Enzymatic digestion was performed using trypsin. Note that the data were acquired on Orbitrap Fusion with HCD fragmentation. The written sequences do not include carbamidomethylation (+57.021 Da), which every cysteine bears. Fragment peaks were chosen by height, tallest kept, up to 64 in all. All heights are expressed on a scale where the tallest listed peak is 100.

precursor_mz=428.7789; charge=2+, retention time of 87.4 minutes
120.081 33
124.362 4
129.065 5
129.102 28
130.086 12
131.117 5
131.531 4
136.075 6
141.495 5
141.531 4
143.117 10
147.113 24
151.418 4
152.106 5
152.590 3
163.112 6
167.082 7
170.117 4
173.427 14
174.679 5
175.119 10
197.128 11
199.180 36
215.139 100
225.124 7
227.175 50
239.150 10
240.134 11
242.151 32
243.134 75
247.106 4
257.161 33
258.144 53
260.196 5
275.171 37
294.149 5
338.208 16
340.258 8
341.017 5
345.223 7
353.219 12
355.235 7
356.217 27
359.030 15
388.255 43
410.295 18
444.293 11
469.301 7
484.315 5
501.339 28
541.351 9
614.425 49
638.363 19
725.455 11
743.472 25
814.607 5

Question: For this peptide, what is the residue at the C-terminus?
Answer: That is lysine (K).

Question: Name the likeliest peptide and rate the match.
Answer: LELLLQK - 0.98

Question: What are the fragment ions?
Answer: 147.113 [y1], 275.171 [y2], 388.255 [y3], 501.339 [y4], 614.425 [y5], 743.472 [y6], 243.134 [b2], 356.217 [b3], 469.301 [b4], 129.102 [y1-H2O], 130.086 [y1-NH3], 257.161 [y2-H2O], 258.144 [y2-NH3], 484.315 [y4-NH3], 725.455 [y6-H2O], 225.124 [b2-H2O], 338.208 [b3-H2O], 215.139 [a2], 199.180 [internal LL-CO], 227.175 [internal LL], 242.151 [internal LQ], 340.258 [internal LLL], 355.235 [internal LLQ]